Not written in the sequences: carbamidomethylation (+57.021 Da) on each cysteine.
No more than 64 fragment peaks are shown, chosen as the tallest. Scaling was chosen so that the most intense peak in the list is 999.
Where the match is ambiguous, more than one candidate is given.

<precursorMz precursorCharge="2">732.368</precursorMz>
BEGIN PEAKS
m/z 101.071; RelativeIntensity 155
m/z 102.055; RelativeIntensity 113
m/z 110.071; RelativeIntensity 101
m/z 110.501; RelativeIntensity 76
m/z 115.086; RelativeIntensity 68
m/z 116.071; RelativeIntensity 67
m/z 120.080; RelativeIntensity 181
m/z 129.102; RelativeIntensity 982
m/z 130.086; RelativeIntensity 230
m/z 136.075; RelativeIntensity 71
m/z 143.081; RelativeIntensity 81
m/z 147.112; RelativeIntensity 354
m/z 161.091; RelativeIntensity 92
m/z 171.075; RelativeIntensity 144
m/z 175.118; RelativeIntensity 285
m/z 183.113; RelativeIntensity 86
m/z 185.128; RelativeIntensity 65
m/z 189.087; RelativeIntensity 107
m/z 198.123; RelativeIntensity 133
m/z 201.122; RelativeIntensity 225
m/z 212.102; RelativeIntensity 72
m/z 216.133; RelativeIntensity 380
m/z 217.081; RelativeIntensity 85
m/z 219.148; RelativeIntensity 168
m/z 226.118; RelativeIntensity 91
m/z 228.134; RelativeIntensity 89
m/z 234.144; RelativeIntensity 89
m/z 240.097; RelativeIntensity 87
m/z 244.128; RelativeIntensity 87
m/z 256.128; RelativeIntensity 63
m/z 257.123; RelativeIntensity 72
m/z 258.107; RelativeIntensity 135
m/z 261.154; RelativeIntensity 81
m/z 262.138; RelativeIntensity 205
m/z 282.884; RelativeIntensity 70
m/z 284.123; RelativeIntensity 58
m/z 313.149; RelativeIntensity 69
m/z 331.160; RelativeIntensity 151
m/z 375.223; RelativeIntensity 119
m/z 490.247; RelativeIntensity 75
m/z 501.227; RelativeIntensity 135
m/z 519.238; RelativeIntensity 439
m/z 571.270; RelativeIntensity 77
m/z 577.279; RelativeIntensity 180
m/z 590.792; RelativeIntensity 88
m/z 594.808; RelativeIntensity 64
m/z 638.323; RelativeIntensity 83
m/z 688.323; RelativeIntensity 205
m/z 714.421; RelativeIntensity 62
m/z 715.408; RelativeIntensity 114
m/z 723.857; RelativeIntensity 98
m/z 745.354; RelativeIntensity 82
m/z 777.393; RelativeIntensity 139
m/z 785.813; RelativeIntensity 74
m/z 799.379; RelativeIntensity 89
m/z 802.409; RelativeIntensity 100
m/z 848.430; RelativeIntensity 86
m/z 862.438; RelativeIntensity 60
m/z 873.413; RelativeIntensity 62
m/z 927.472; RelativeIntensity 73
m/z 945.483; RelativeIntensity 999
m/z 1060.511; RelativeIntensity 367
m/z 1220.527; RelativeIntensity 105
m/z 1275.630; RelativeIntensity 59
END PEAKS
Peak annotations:
m/z 147.112: y1 +K
m/z 262.138: y2 +D
m/z 375.223: y3 +L
m/z 490.247: y4 +D
m/z 577.279: y5 +S
m/z 777.393: y7 +SL
m/z 848.430: y8 +A
m/z 945.483: y9 +P
m/z 1060.511: y10 +D
m/z 594.808: y11 2+ +K
m/z 1275.630: y12 +S
m/z 638.323: y12 2+
m/z 189.087: b2 +ST
m/z 519.238: b5 +SKD
m/z 129.102: y1-H2O
m/z 130.086: y1-NH3
m/z 244.128: y2-H2O
m/z 927.472: y9-H2O
m/z 171.075: b2-H2O
m/z 258.107: b3-H2O
m/z 501.227: b5-H2O
m/z 161.091: a2
m/z 183.113: int(SL-H2O)
m/z 198.123: int(SK-H2O)
m/z 201.122: int(SL)
m/z 216.133: int(SK)
m/z 256.128: int(PAS)
m/z 284.123: int(DPA)
m/z 313.149: int(SKD-H2O)
m/z 331.160: int(SKD)
m/z 571.270: int(PASLSD)
Best match: STSKDPASLSDLDK, probability 99%
Calculated monoisotopic mass: 1462.7151 Da | Matched intensity: 66% | Bond coverage: 11 of 13 | Measured neutral mass: 1462.721 Da | Stretches of unproven order: S1-T2, S8-L9

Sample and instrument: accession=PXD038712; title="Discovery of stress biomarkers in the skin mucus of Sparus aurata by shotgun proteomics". The sample under study is from Sparus aurata. Conditions of this sample: material: skin mucus; treatment: hypoxia. The peptides come from proteins digested with trypsin. Instrument for these spectra: Q Exactive.